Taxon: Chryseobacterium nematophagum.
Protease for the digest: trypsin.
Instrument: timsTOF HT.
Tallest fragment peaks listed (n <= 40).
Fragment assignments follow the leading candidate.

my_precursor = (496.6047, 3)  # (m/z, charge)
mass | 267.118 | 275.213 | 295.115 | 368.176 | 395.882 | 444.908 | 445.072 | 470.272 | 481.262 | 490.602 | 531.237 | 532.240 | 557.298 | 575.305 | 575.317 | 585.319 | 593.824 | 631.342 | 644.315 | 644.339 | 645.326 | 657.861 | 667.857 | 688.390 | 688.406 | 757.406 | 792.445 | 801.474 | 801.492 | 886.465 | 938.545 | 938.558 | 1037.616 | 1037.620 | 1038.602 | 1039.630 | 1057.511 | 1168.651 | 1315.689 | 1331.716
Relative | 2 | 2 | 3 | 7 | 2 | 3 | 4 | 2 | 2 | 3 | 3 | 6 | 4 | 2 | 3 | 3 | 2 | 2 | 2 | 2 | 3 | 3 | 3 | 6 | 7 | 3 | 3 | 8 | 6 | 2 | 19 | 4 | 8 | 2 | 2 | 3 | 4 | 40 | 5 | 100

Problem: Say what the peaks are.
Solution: [(267.118, "internal YM-CO"), (275.213, "y2+"), (295.115, "internal YM"), (368.176, "internal MVH"), (481.262, "internal MVHI"), (490.602, "precursor-H2O+++"), (531.237, "internal YMVH"), (557.298, "y5-H2O+"), (575.317, "y5+"), (688.406, "y6+"), (801.492, "y7+"), (938.545, "y8+"), (1037.616, "y9+"), (1168.651, "y10+"), (1331.716, "y11+")]

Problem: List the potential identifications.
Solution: GVYMVHIIQGDKK
Probability: 99%

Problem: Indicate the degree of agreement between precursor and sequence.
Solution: theoretical_mz=496.6061; error=-2.9 ppm.

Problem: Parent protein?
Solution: T9SS C-terminal target domain-containing protein (D1632_13800, A0A3M7L7E8), residues 412 to 424.

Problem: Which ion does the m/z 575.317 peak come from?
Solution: m/z 575.317 = y5+; the last 5 residues (QGDKK), charge 1+.

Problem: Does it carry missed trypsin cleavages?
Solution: 1 missed: after K12.